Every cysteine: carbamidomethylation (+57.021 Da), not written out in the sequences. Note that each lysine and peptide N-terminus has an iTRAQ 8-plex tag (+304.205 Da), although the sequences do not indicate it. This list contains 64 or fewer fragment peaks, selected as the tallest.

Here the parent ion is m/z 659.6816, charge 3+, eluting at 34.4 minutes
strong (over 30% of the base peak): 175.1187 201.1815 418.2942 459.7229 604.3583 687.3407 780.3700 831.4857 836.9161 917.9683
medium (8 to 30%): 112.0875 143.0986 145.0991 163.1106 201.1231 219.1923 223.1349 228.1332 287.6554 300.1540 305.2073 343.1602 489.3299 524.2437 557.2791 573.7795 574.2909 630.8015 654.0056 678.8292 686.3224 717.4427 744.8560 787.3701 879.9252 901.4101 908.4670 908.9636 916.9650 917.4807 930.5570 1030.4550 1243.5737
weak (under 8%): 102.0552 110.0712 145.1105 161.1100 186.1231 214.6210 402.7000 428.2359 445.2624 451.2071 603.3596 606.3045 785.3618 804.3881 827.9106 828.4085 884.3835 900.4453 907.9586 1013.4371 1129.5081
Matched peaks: 102.0552 -> imm. E, 112.0875 -> imm. R-17, 175.1187 -> y1, 214.6210 -> y3-17^2, 223.1349 -> y3^2, 228.1332 -> int IN, 287.6554 -> y4^2, 300.1540 -> int ADI, 343.1602 -> int DIN, 402.7000 -> y6^2, 418.2942 -> b1, 428.2359 -> y3-17, 445.2624 -> y3, 451.2071 -> y7-17^2, 459.7229 -> y7^2, 489.3299 -> b2, 524.2437 -> y8^2, 557.2791 -> y4-17, 573.7795 -> y9^2, 604.3583 -> b3, 630.8015 -> y10^2, 654.0056 -> p-17^3, 678.8292 -> y11-17^2, 686.3224 -> y5-17, 687.3407 -> y11^2, 717.4427 -> b4, 744.8560 -> y12^2, 780.3700 -> y13^2, 787.3701 -> y6-17, 804.3881 -> y6, 831.4857 -> b5, 901.4101 -> y7-17, 930.5570 -> b6, 1030.4550 -> y8-17, 1129.5081 -> y9-17, 1243.5737 -> y10-17
Matches: {"LADINVENTEENRR": "99%"}
Modified residues: only the fixed ones
Molecular formula: C74[13C]7H137N26[15N]O30
Calculated monoisotopic mass: 1976.0230 Da
Precursor error: -0.0 ppm
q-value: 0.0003
Measured neutral mass: 1976.023 Da

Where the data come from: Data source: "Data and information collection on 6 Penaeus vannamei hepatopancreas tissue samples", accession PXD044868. Species sampled: Penaeus vannamei. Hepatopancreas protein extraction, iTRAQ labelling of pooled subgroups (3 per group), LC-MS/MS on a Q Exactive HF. Recorded for this sample: material: hepatopancreas; treatment: white spot syndrome virus infection; time: 12 h post infection. enzyme=trypsin. Instrument of acquisition: Q Exactive HF.